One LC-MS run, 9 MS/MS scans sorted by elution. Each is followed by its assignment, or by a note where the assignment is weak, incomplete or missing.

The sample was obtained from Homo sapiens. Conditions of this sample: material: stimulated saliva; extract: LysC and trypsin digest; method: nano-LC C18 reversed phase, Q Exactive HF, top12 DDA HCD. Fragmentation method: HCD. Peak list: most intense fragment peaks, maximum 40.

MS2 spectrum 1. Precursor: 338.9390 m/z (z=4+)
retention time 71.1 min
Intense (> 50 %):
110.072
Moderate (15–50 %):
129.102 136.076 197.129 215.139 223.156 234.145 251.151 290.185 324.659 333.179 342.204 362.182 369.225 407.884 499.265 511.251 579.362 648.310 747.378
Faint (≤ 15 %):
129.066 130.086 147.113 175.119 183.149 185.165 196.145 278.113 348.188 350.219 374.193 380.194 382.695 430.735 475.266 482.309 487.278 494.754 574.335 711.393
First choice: IEIHIVHYNSK
ID confidence: near certain, 99%
Lower-ranked matches: none close
Calculated mass: 1351.7248 Da
Mass error: +1.5 ppm
Assignments:
110.07  H immonium
129.10  y1-H2O
130.09  y1-NH3
136.08  Y immonium
147.11  y1
215.14  a2
223.16  internal-IH-CO
234.15  y2
251.15  internal-IH
278.11  internal-YN
324.66  y5²⁺
333.18  y8³⁺
348.19  y3
350.22  internal-HIV
362.18  internal-EIH-H2O
374.19  y6²⁺
380.19  internal-EIH
430.74  y7²⁺
475.27  b4-H2O
487.28  internal-HIVH
499.27  y8²⁺
511.25  y4
648.31  y5
747.38  y6

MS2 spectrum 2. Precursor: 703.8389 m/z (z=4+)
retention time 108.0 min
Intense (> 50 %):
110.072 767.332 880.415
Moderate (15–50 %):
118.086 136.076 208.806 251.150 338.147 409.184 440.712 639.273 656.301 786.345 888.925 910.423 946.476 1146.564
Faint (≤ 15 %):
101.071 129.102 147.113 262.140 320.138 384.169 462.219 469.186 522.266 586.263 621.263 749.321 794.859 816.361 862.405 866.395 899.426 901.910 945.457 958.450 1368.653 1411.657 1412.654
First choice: LHSEGDQLLAAEHPGRN[+0.9840]SIEAHMEAV
ID confidence: very likely, 90%
Lower-ranked matches: none close
Calculated mass: 2811.3246 Da
Mass error: +0.7 ppm
Assignments:
101.07  Q immonium
110.07  H immonium
118.09  y1
251.15  b2
320.14  b6²⁺
338.15  internal-AEH
384.17  b7²⁺
409.18  internal-AAEH
440.71  b8²⁺
469.19  internal-EAHM
586.26  y5
621.26  b6-H2O
639.27  b6
749.32  b7-H2O
767.33  b7
786.35  y7
862.41  b8-H2O
866.40  y16-NH3²⁺
880.42  b8
899.43  y8
901.91  y17-NH3²⁺
910.42  y17²⁺
958.45  y18-NH3²⁺
1411.66  y13
1412.65  y13 M+1

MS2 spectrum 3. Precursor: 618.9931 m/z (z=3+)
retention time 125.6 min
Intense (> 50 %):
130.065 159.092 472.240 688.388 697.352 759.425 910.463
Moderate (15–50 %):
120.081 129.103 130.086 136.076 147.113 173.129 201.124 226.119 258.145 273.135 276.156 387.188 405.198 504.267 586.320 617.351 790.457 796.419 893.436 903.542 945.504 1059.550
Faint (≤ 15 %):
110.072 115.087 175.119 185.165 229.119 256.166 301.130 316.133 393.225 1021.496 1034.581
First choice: KEVDPQVNWAALVEEK
ID confidence: near certain, 99%
Lower-ranked matches: none close
Calculated mass: 1853.9523 Da
Mass error: +2.8 ppm
Assignments:
129.10  y1-H2O
130.09  y1-NH3
147.11  y1
159.09  W immonium
201.12  internal-EV-CO
226.12  internal-PQ
229.12  internal-EV
256.17  internal-AAL
258.15  b2
273.14  internal-NW-CO
276.16  y2
301.13  internal-NW
387.19  y3-H2O
405.20  y3
472.24  b4
504.27  y4
617.35  y5
688.39  y6
697.35  b6
759.43  y7
796.42  b7
893.44  b8-NH3
910.46  b8
945.50  y8
1059.55  y9

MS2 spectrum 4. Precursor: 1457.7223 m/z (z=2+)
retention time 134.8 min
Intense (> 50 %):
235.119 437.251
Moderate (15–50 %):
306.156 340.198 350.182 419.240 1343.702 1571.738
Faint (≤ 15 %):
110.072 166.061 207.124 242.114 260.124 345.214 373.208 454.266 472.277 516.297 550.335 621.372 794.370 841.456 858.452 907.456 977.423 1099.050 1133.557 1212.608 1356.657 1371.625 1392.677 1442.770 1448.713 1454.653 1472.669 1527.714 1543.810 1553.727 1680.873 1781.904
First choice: TTGIVMDSGDGVTHTVPIYEGYALPHAI
ID confidence: near certain, 99%
Lower-ranked matches: none close
Calculated mass: 2913.4219 Da
Mass error: +2.8 ppm
Assignments:
110.07  H immonium
207.12  internal-PH-CO
235.12  internal-PH
242.11  b3-H2O
260.12  b3
306.16  internal-PHA
340.20  y3
345.21  a4
373.21  b4
419.24  y4-H2O
437.25  y4
454.27  b5-H2O
472.28  b5
550.34  y5
621.37  y6
841.46  y8
977.42  b10
1099.05  y21²⁺
1133.56  y10
1343.70  y12
1356.66  b26²⁺
1371.63  b14
1442.77  y13
1448.71  prec-H2O²⁺
1454.65  b15-H2O
1472.67  b15
1543.81  y14
1553.73  b16-H2O
1571.74  b16
1680.87  y15

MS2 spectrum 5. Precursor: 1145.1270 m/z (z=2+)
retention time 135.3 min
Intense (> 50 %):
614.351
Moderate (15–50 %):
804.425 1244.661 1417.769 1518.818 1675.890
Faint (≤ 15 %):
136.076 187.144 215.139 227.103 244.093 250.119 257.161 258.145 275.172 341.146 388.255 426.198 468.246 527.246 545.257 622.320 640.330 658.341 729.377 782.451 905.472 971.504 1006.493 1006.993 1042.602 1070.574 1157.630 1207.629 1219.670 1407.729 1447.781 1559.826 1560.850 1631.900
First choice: TINQ[+0.9840]SLLTPLHVEIDPEIQK
ID confidence: toss-up, 50%
Lower-ranked matches: TIN[+0.9840]QSLLTPLHVEIDPEIQK (toss-up, 45%)
Assignments (top candidate):
187.14  a2
215.14  b2
227.10  internal-PE
244.09  internal-NQ[+0.9840]
257.16  y2-H2O
258.15  y2-NH3
275.17  y2
388.26  y3
468.25  internal-PEIQ
527.25  b5-H2O
545.26  b5
614.35  y5
640.33  b6-H2O
658.34  b6
729.38  y6
971.50  y8
1070.57  y9
1207.63  y10
1219.67  b11
1417.77  y12
1447.78  b13
1518.82  y13
1560.85  b14
1631.90  y14
1675.89  b15

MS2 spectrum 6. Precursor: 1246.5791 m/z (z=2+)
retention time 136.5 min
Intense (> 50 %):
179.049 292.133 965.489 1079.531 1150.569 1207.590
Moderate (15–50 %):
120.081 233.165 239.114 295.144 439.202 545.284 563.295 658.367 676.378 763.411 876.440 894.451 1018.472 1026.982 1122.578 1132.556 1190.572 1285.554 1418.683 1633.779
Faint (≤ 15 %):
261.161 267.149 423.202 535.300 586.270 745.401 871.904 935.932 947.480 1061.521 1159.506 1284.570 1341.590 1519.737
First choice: HTGPGILSMANAGPNTNGSQFFIC[+57.0215] selected as M+1
ID confidence: very likely, 90%
Lower-ranked matches: none close
Calculated mass: 2490.1420 Da
Assignments:
120.08  F immonium
179.05  y1
233.17  internal-FI-CO
239.11  b2
261.16  internal-FI
267.15  internal-FF-CO
292.13  y2
295.14  internal-FF
423.20  internal-QFF
439.20  y3
535.30  a6
545.28  b6-H2O
563.30  b6
586.27  y4
658.37  b7-H2O
676.38  b7
745.40  b8-H2O
763.41  b8
876.44  b9-H2O
894.45  b9
947.48  b10-H2O
965.49  b10
1018.47  b21-NH3²⁺
1026.98  b21²⁺
1061.52  b11-H2O
1079.53  b11
1122.58  a12
1132.56  b12-H2O
1150.57  b12
1190.57  b13-NH3
1207.59  b13
1284.57  y11
1341.59  y12
1418.68  b15
1519.74  b16
1633.78  b17

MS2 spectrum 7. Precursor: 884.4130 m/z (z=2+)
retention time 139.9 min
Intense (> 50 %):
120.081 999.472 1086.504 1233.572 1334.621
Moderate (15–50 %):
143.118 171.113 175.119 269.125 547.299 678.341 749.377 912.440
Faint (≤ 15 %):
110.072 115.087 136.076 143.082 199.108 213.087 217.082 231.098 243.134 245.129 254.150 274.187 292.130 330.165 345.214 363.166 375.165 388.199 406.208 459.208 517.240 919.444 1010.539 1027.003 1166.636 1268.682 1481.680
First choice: AASGFTFSSYAMSWVR
ID confidence: near certain, 99%
Lower-ranked matches: none close
Calculated mass: 1766.8086 Da
Mass error: +1.6 ppm
Assignments:
115.09  a2
120.08  F immonium
136.08  Y immonium
143.08  b2
175.12  y1
269.13  b4-H2O
274.19  y2
292.13  internal-SGF
363.17  internal-ASGF
517.24  b6-H2O
547.30  y4
678.34  y5
749.38  y6
912.44  y7
999.47  y8
1086.50  y9
1233.57  y10
1334.62  y11
1481.68  y12

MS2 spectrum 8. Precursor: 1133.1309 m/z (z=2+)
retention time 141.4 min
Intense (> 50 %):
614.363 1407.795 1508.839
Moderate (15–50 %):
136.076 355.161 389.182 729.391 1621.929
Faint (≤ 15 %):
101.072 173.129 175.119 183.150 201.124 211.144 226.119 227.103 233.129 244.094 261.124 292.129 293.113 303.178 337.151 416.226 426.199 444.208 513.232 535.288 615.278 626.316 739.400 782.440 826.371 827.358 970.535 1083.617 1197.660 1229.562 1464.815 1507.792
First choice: TVN[+0.9840]QSLLTPLNLQIDPTIQR
ID confidence: toss-up, 55%
Lower-ranked matches: TVNQ[+0.9840]SLLTPLNLQIDPTIQR (toss-up, 45%)
Assignments (top candidate):
101.07  Q immonium
173.13  a2
175.12  y1
183.15  internal-PL-CO
201.12  b2
211.14  internal-PL
244.09  internal-N[+0.9840]Q
303.18  y2
426.20  b4-H2O
444.21  b4
513.23  b5-H2O
614.36  y5
626.32  b6-H2O
729.39  y6
739.40  b7-H2O
970.54  y8
1083.62  y9
1197.66  y10
1407.80  y12
1508.84  y13
1621.93  y14

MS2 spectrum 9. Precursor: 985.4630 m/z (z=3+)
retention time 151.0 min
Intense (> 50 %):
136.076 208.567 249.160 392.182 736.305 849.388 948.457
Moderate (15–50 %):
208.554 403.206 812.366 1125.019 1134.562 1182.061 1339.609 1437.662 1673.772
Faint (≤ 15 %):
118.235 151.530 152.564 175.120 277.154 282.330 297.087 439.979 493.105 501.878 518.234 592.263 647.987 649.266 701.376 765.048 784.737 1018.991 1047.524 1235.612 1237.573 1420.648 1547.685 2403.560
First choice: LYDAELSQMQTHVSDTSVVLSMDNNR selected as M+1
ID confidence: very likely, 85%
Lower-ranked matches: none close
Calculated mass: 2952.3593 Da
Assignments:
136.08  Y immonium
175.12  y1
249.16  a2
277.15  b2
392.18  b3
403.21  y3
518.23  y4
592.26  b5
649.27  y5
736.31  y6
849.39  y7
948.46  y8
1047.52  y9
1125.02  y20²⁺
1134.56  y10
1235.61  y11
1237.57  y22-NH3²⁺
1420.65  y25²⁺
1437.66  y13